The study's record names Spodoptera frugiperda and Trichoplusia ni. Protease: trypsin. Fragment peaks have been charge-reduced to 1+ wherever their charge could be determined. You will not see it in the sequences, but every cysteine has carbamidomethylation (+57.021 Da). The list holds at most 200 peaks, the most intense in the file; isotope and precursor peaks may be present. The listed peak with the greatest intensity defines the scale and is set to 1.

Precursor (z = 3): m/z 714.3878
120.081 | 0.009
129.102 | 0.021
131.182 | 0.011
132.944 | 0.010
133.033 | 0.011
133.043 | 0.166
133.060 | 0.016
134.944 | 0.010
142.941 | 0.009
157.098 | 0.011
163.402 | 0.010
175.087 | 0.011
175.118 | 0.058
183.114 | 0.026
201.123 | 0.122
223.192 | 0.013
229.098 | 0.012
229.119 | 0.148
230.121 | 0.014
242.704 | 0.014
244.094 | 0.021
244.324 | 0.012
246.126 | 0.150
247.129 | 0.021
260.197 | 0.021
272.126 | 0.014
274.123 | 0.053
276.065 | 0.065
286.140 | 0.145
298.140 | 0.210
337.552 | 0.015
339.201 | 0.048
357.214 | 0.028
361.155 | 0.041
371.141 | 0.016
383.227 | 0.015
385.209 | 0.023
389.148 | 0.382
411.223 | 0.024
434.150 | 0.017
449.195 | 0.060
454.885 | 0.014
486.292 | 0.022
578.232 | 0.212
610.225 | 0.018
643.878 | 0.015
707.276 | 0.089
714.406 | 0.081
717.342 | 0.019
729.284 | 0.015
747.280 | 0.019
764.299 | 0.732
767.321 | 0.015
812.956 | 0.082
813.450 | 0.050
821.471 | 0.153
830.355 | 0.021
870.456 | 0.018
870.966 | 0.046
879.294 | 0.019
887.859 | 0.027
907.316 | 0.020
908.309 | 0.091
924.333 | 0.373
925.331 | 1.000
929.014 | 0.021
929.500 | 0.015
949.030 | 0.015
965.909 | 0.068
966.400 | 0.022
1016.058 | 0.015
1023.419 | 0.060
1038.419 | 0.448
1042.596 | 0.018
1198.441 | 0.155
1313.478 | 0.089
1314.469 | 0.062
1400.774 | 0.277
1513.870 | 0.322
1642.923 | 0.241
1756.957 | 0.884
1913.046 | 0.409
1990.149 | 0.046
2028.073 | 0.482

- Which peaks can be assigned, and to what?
  175.118: y1, 643.878: y11(2+), 1400.774: y12, 1513.870: y13, 821.471: y14(2+), 1756.957: y15, 1913.046: y17, 2028.073: y18, 229.119: b2, 286.140: b3, 385.209: b4, 717.342: y6-NH3, 929.500: y8-NH3, 1042.596: y9-NH3, 812.956: y14-NH3(2+), 870.456: y15-NH3(2+), 201.123: a2, 357.214: a4, 272.126: internal DGV, 230.121: b2 13C, 813.450: y14-NH3(2+) 13C

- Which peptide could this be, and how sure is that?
  IDGVDQLNNILVIGMTNRR [near certain]

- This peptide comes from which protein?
  Vesicle-fusing ATPase (SFRICE_003131, A0A2H1VZQ1, Spodoptera frugiperda), residues 358 to 376; the same sequence is also encoded elsewhere (other genes: 2).

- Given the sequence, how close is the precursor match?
  The computed m/z is 714.3880; the error is therefore -0.3 ppm.

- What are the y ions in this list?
  y1, y11, y12, y13, y14, y15, y17 and y18.

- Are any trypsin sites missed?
  1, located after R18.